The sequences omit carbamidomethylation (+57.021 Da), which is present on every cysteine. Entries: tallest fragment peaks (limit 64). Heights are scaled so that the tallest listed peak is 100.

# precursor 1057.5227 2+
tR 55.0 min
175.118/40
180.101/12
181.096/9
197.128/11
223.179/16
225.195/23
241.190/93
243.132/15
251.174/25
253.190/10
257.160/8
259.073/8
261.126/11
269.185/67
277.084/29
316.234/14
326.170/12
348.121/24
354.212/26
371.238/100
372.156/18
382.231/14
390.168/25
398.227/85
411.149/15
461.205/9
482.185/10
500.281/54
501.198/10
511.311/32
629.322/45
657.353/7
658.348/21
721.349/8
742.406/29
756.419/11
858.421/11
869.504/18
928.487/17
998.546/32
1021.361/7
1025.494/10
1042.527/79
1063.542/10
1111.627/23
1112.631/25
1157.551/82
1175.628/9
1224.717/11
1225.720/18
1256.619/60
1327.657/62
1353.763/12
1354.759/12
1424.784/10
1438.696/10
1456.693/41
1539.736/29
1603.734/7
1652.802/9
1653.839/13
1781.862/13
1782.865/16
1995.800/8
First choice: [+42.0106]-IIELM[+15.9949]EAVDNWIEEPVR (85%)
PTMs: acetylation on the N-terminus and oxidation on M5; Theoretical neutral mass: 2113.0402 Da; Cleavages seen: 14 of 16; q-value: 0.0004; Protein's organism: Flavobacterium johnsoniae; Residues the ladder does not order: I1-I2, P15-V16
Peak identities: 175.12 [y1]; 197.13 [int. PV]; 241.19 [a2]; 243.13 [int. IE]; 251.17 [b2-H2O]; 257.16 [y2-NH3]; 259.07 [int. M[+15.9949]E-H2O]; 261.13 [int. LM[+15.9949]]; 269.19 [b2]; 277.08 [int. M[+15.9949]E]; 326.17 [int. EPV]; 348.12 [int. M[+15.9949]EA]; 354.21 [y3-NH3]; 371.24 [y3]; 372.16 [int. ELM[+15.9949]-H2O]; 390.17 [int. ELM[+15.9949]]; 398.23 [b3]; 461.21 [int. LM[+15.9949]EA]; 500.28 [y4]; 511.31 [b4]; 629.32 [y5]; 658.35 [b5]; 742.41 [y6]; 858.42 [b7]; 928.49 [y7]; 1025.49 [y8-NH3]; 1042.53 [y8]; 1157.55 [y9]; 1256.62 [y10]; 1327.66 [y11]; 1438.70 [y12-H2O]; 1456.69 [y12]; 1539.74 [y13-CH4SO]; 1603.73 [y13]; 1781.86 [y15-CH4SO]; 1782.87 [y15-CH4SO 13C]

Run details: Sample origin: Flavobacterium johnsoniae UW101. Recorded for this sample: strain: UW101; material: soluble fraction; extract: SDS-PAGE gel bands, trypsin digest. Cleavage enzyme: trypsin. Mass spectrometer used: Orbitrap Fusion Lumos.